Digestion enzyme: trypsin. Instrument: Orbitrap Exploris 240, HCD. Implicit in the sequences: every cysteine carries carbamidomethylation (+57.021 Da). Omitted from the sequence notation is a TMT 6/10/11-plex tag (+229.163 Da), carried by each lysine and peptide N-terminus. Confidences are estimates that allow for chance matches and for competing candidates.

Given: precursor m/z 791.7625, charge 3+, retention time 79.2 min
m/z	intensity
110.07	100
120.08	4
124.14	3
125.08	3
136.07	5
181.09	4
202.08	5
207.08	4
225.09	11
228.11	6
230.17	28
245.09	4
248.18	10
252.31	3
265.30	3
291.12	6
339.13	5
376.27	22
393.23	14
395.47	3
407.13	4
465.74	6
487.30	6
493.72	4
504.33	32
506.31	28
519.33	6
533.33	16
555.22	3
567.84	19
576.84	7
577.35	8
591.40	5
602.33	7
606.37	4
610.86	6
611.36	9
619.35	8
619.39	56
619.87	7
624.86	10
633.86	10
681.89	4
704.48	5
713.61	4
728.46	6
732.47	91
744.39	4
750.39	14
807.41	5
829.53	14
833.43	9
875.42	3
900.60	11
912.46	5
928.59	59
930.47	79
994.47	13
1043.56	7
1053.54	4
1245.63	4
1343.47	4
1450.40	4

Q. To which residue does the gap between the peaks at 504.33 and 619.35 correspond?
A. The separation is 115.02, consistent with aspartate (D) at residue mass 115.03.

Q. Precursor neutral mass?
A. 2372.266 Da, the result of (m/z minus 1.00728) times 3.

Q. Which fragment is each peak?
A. 376.27 = y1 +K, 504.33 = y2 +Q, 619.35 = y3 +D, 750.39 = y4 +M, 994.47 = y6 +PM(+15.99), 393.23 = b1 +Y, 506.31 = b2 +L, 619.39 = b3 +I, 732.47 = b4 +L, 829.53 = b5 +P, 928.59 = b6 +V, 533.33 = b7^2+ +H, 576.84 = b8^2+ +S, 633.86 = b9^2+ +N, 487.30 = y2-NH3, 602.33 = y3-NH3, 833.43 = y5-CH4SO, 930.47 = y6-CH4SO, 1043.56 = y7-CH4SO, 567.84 = b8-H2O^2+, 624.86 = b9-H2O^2+, 681.89 = b10-NH3^2+, 591.40 = a3, 704.48 = a4, 900.60 = a6, 202.08 = int(SN), 207.08 = int(HS-H2O), 225.09 = int(HS), 245.09 = int(PM(+15.99)), 339.13 = int(HSN), 110.07 = imm H, 136.07 = imm Y, 230.17 = tag ion, 577.35 = b8^2+ M+1

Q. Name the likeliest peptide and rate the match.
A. YLILPVHSNIPM(+15.99)MDQK
Probability correct: 95%

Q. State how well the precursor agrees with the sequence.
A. The m/z calculates to 791.7740, so the error is -14.5 ppm.

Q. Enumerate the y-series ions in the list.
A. y1, y2, y3, y4 and y6.